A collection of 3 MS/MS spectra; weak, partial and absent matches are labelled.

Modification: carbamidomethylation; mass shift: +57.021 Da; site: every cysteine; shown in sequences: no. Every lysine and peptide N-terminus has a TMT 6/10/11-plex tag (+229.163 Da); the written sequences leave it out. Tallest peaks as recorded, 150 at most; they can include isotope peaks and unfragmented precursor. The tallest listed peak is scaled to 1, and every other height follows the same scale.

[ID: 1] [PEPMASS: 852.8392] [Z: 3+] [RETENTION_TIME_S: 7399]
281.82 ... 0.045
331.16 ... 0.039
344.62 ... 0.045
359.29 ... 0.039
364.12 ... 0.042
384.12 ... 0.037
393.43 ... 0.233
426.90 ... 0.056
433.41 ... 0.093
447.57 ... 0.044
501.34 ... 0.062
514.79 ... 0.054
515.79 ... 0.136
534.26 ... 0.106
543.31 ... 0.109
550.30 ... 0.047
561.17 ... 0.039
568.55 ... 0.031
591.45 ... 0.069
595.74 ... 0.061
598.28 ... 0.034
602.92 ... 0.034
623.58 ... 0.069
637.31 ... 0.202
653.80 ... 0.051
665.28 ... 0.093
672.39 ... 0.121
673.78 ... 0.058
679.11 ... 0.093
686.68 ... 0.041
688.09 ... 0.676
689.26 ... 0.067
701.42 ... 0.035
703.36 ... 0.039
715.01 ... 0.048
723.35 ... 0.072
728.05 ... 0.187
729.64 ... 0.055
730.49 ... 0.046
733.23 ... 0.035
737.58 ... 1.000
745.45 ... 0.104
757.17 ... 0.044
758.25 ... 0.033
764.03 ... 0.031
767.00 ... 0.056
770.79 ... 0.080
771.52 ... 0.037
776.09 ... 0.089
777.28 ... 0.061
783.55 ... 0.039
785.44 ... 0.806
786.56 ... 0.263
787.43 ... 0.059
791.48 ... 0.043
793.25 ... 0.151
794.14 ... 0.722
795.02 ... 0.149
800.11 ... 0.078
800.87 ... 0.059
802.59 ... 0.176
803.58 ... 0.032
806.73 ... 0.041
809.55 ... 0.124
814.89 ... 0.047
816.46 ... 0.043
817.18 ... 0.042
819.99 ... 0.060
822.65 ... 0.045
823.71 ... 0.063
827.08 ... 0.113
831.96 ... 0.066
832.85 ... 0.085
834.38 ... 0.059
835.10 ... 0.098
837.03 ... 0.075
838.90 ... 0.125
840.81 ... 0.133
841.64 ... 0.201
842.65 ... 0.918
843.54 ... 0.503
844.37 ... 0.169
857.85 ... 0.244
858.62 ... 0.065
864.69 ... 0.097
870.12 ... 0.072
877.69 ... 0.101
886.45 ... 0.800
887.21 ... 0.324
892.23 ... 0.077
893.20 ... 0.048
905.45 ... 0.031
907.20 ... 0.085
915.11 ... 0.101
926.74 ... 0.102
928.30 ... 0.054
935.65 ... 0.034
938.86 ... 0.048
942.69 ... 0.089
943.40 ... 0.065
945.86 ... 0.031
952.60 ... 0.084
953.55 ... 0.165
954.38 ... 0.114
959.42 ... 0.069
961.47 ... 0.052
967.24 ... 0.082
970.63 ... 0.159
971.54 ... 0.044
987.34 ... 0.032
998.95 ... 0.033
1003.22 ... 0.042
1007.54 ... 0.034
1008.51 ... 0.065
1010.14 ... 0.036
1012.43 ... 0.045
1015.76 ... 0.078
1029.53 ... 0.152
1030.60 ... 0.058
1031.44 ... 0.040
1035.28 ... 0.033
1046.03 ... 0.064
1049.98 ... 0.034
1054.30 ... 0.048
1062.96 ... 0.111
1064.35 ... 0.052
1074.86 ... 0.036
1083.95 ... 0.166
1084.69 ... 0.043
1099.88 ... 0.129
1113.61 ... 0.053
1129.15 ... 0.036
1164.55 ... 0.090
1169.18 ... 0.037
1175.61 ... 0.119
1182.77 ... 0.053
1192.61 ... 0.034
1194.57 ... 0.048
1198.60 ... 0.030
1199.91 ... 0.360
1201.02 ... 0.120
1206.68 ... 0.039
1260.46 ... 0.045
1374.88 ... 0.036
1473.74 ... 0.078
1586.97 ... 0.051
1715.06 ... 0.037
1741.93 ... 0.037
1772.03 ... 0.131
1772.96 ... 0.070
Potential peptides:
1. EALEKPFTVIQGPPGTGK (very strong)
Fragment annotation: 433.41 [y(2)] | 534.26 [y(3)] | 591.45 [y(4)] | 785.44 [y(6)] | 393.43 [y(6)++] | 842.65 [y(7)] | 970.63 [y(8)] | 1182.77 [y(10)] | 1099.88 [y(17)++] | 543.31 [b(3)] | 672.39 [b(4)] | 1029.53 [b(5)] | 515.79 [b(5)++] | 637.31 [b(7)++] | 1374.88 [b(8)] | 688.09 [b(8)++] | 1473.74 [b(9)] | 737.58 [b(9)++] | 1586.97 [b(10)] | 794.14 [b(10)++] | 1715.06 [b(11)] | 857.85 [b(11)++] | 1772.03 [b(12)] | 886.45 [b(12)++] | 1062.96 [b(16)++] | 952.60 [y(8)-H2O] | 953.55 [y(8)-NH3] | 877.69 [b(12)-H2O++] | 786.56 [y(6) isotope] | 843.54 [y(7) isotope] | 954.38 [y(8)-NH3 isotope] | 971.54 [y(8) isotope] | 1030.60 [b(5) isotope] | 1772.96 [b(12) isotope]

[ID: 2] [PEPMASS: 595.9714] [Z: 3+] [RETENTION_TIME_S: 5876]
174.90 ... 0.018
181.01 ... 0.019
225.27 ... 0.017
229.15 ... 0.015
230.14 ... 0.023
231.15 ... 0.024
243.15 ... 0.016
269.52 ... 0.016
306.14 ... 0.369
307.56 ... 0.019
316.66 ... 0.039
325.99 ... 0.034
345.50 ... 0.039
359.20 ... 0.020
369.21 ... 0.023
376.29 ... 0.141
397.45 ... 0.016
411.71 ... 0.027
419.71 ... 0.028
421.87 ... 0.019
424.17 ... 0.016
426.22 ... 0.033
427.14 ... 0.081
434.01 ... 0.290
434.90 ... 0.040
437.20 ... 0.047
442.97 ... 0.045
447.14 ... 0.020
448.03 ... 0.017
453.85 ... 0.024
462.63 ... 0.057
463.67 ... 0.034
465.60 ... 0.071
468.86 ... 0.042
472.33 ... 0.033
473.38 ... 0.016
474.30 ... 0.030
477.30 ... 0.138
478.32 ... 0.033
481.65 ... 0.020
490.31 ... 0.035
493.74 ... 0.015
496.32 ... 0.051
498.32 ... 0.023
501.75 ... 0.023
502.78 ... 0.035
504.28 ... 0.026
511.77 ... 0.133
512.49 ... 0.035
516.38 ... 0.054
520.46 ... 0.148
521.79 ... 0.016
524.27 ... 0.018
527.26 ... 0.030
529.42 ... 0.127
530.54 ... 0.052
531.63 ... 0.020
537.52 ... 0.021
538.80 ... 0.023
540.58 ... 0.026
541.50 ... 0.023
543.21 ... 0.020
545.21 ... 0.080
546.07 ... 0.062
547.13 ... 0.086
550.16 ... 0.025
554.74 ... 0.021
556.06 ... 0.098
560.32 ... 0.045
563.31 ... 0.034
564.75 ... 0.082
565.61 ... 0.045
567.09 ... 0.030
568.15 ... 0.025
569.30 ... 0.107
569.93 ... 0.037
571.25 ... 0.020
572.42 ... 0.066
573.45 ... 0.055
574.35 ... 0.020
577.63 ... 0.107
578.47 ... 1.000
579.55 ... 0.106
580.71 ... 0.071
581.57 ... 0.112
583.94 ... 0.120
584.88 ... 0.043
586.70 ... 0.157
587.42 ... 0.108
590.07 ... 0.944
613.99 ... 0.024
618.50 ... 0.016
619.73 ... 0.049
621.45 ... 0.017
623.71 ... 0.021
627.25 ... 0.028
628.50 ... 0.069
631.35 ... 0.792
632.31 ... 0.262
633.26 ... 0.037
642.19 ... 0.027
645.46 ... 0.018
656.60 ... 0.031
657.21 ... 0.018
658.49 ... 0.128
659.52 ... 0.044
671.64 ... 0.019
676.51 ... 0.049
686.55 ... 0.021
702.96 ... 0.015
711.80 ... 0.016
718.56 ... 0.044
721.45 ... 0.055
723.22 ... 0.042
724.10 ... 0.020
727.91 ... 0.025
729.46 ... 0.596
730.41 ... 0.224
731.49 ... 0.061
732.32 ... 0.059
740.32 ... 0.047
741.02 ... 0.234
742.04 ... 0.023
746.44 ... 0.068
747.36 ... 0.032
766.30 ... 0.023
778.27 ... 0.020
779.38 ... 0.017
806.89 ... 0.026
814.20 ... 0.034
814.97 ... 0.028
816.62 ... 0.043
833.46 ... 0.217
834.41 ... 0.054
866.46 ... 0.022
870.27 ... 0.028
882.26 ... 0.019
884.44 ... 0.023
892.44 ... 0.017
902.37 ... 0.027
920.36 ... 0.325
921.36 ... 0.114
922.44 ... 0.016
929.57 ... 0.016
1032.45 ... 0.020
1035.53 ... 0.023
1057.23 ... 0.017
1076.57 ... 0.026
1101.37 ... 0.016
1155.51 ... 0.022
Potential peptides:
1. DSLLAHSSDPVEMR (very strong)
Fragment annotation: 306.14 [y(2)] | 631.35 [y(5)] | 746.44 [y(6)] | 833.46 [y(7)] | 920.36 [y(8)] | 529.42 [y(9)++] | 564.75 [y(10)++] | 658.49 [b(4)] | 729.46 [b(5)] | 866.46 [b(6)] | 434.01 [b(6)++] | 477.30 [b(7)++] | 1155.51 [b(9)] | 578.47 [b(9)++] | 741.02 [b(12)++] | 511.77 [b(8)-H2O++] | 569.30 [b(9)-H2O++] | 590.07 [p-H2O+++] | 632.31 [y(5) isotope] | 659.52 [b(4) isotope] | 730.41 [b(5) isotope] | 747.36 [y(6) isotope] | 834.41 [y(7) isotope] | 921.36 [y(8) isotope]

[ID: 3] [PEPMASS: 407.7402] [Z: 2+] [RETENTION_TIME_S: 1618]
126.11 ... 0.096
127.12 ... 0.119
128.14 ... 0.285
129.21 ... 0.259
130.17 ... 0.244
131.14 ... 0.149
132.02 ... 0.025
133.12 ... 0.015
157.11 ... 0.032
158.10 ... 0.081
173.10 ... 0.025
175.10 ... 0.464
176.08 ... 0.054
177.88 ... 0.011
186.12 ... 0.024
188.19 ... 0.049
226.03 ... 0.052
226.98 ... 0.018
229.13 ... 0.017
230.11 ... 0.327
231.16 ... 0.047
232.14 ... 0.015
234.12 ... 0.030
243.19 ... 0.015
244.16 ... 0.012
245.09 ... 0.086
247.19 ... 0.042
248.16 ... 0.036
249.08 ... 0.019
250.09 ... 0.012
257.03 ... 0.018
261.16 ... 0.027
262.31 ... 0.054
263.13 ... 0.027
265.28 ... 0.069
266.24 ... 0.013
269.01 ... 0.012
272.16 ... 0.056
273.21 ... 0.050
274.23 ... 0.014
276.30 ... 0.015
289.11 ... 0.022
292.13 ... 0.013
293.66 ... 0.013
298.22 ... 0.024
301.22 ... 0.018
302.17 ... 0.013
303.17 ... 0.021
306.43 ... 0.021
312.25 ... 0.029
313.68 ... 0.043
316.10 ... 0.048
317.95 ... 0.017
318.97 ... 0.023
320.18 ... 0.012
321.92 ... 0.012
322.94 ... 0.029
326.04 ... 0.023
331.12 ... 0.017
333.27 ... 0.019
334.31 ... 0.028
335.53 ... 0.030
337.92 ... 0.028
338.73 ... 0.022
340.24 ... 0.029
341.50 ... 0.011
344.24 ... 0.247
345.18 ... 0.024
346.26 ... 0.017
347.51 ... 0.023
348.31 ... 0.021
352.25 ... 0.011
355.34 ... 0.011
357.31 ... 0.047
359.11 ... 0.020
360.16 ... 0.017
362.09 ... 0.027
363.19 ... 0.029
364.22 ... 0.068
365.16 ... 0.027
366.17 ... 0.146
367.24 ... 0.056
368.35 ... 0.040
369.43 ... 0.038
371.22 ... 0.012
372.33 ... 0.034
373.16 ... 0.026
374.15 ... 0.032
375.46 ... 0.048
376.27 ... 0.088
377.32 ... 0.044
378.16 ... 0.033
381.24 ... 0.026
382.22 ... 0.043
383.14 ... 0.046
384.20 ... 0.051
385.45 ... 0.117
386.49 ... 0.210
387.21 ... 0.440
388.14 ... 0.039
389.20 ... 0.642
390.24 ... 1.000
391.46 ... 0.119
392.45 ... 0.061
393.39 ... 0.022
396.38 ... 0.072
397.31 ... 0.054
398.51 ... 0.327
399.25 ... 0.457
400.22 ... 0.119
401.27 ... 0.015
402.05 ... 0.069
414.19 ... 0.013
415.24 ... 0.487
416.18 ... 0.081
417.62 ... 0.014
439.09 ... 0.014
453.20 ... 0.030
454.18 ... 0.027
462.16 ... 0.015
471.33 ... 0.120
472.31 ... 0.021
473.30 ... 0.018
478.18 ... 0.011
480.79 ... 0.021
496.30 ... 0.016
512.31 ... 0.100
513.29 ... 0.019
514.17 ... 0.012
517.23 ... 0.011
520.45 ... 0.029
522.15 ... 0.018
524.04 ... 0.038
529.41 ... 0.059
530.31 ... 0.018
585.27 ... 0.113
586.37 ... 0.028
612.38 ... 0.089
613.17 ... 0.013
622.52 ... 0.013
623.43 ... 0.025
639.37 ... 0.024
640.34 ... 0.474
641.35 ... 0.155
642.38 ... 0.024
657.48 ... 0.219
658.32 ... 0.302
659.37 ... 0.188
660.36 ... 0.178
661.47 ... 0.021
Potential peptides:
1. GGAGAPR (moderate)
Fragment annotation: 175.10 [y(1)] | 272.16 [y(2)] | 400.22 [y(4)] | 471.33 [y(5)] | 344.24 [b(2)] | 415.24 [b(3)] | 640.34 [b(6)] | 157.11 [y(1)-H2O] | 158.10 [y(1)-NH3] | 387.21 [a(3)] | 612.38 [a(6)] | 398.51 [p-H2O++] | 401.27 [y(4) isotope] | 416.18 [b(3) isotope] | 641.35 [b(6) isotope]

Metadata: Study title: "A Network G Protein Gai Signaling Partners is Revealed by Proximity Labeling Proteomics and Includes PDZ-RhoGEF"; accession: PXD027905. The sample under study is from Homo sapiens. The digesting enzyme was trypsin. Precursors were fragmented using CID; instrument: Orbitrap Fusion. Fragment tolerance: 0.5 m/z.